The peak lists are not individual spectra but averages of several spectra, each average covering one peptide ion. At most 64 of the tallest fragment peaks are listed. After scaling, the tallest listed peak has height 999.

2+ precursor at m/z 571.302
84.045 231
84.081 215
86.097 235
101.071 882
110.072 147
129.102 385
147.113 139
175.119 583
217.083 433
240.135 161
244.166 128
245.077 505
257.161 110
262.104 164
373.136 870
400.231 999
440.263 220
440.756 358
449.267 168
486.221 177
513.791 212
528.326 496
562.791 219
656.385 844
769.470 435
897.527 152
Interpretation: DEQIQKPQR - 0.99
Mods: none | Molecular formula: C47H80N16O17 | Calculated monoisotopic mass: 1140.5887 Da | Explained intensity: 86% | Bonds covered: 7 of 8 | Protein: Magnesium-transporting ATPase, P-type 1 (mgtA, P0ABB8) | Order not shown by the fragments: P7-Q8
Peak identities: [(84.045, "imm(E-H2O)"), (84.081, "imm(K-NH3)"), (86.097, "imm(L/I)"), (101.071, "imm(Q)"), (175.119, "y1"), (217.083, "a2"), (245.077, "b2"), (257.161, "internal QK"), (373.136, "b3"), (400.231, "y3"), (440.756, "y7-NH3^2"), (449.267, "y7^2"), (486.221, "b4"), (513.791, "y8^2"), (528.326, "y4"), (562.791, "precursor-NH3^2"), (656.385, "y5"), (769.470, "y6"), (897.527, "y7")]

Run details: The sample originates from Escherichia coli. Fragmentation: HCD.